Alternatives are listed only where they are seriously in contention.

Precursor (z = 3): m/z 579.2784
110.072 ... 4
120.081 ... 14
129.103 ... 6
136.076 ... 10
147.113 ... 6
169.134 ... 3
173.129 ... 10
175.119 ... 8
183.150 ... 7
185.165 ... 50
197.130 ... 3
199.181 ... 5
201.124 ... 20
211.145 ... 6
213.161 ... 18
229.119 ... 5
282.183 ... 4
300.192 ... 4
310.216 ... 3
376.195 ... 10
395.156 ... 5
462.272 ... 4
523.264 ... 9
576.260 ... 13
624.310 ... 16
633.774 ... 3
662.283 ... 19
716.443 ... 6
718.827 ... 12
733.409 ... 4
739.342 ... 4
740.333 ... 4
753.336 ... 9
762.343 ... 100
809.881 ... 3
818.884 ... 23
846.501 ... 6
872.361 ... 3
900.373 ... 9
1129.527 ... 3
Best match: VLSLGDVYGADTFGGSR + a sodium ion in place of a proton (+21.982 Da) (site open) [90%]
Neutral mass: 1734.813 Da
Peak identities: 120.081: Imm-F; 136.076: Imm-Y; 173.129: LS-28 internal; 175.119: y1; 185.165: a2; 201.124: LS internal; 213.161: b2; 282.183: b3-18; 300.192: b3; 376.195: y4; 395.156: SLGD[Cation:Na] internal; 523.264: y5; 624.310: y6; 633.774: y12^2; 662.283: y13^2; 718.827: y14^2; 739.342: y7; 753.336: y15-18^2; 762.343: y15^2; 809.881: y16-18^2; 818.884: y16^2; 1129.527: y11

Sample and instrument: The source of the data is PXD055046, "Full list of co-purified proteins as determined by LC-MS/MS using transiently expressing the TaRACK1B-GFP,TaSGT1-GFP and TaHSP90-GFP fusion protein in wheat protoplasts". The sample under study is from Triticum aestivum. The sample: material: protoplasts; genotype: transient expression of TaSGT1-GFP; treatment: bait TaSGT1-GFP; time: 16 h after transfection; extract: immunoprecipitation eluate. The protein sample was treated with trypsin for digestion. Acquired with HCD fragmentation.